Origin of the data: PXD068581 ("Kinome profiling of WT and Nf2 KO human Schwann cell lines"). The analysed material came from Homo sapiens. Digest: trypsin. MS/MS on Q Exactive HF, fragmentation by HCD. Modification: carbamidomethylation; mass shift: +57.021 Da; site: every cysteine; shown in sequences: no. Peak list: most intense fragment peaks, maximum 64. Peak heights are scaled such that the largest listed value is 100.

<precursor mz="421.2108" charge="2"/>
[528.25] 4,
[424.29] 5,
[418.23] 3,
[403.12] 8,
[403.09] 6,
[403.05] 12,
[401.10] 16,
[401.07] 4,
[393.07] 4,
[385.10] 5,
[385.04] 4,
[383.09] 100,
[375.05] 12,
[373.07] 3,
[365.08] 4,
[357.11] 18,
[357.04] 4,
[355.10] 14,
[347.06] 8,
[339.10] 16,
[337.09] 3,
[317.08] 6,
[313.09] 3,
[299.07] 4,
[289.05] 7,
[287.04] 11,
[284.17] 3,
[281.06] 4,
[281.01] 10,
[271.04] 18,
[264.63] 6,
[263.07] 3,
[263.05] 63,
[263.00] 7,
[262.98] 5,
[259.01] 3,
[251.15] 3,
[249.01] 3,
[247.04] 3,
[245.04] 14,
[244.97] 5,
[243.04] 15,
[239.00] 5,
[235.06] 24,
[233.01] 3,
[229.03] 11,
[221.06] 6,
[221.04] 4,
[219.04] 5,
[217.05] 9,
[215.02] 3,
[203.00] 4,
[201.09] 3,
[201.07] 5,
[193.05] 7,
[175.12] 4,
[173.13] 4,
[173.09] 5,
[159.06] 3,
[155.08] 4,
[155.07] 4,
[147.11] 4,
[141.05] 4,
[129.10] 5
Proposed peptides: none found